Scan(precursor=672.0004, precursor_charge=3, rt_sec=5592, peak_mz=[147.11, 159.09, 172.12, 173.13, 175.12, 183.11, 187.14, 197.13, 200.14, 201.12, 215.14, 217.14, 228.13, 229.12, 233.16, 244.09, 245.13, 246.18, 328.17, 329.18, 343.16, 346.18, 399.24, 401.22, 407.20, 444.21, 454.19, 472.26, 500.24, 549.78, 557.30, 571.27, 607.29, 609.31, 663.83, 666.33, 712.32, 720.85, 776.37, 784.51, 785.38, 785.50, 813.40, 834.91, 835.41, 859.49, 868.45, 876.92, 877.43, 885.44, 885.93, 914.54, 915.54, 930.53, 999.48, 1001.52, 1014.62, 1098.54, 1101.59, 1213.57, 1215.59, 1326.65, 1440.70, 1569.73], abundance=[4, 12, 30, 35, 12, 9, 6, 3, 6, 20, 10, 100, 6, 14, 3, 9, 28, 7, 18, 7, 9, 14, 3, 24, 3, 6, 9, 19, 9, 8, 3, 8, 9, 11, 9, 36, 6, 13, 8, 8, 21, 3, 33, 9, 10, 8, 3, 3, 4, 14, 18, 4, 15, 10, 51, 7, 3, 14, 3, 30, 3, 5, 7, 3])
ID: MLTVENLDVWFGHAPER (secure)
Molecular formula: C91H136N24O26S | Intensity explained: 82% | Cleavages seen: 14 of 16 | Protein match: Glutathione import ATP-binding protein GsiA (Pden_1252, A1B1G3) | Position in protein: 1-17 | Organism: Paracoccus denitrificans
Interpreted peaks: 159.09 (immonium W), 173.13 (internal-TV-CO), 175.12 (y1), 183.11 (internal-TV-H2O), 187.14 (internal-LT-CO), 197.13 (internal-LT-H2O), 200.14 (internal-NL-CO), 201.12 (internal-TV), 215.14 (internal-LT), 217.14 (a2), 228.13 (internal-NL), 229.12 (internal-VE), 244.09 (internal-EN), 245.13 (b2), 328.17 (b3-H2O), 343.16 (internal-VEN), 346.18 (b3), 401.22 (y3), 407.20 (y7 2+), 444.21 (internal-TVEN), 472.26 (y4), 500.24 (y8 2+), 549.78 (y9 2+), 607.29 (y10 2+), 609.31 (y5), 663.83 (y11 2+), 666.33 (y6), 720.85 (y12 2+), 776.37 (y13-H2O 2+), 785.38 (y13 2+), 813.40 (y7), 834.91 (y14 2+), 835.41 (y14 2+ 13C), 876.92 (y15-NH3 2+), 885.44 (y15 2+), 885.93 (y15 2+ 13C), 999.48 (y8), 1098.54 (y9), 1213.57 (y10), 1326.65 (y11), 1440.70 (y12), 1569.73 (y13)

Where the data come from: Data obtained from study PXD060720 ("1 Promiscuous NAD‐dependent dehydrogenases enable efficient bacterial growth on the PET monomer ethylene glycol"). Material from Paracoccus denitrificans SD1 was analysed. The sample: material: cells. Protein cleavage by trypsin. Recorded with HCD fragmentation (instrument: Orbitrap Exploris 480).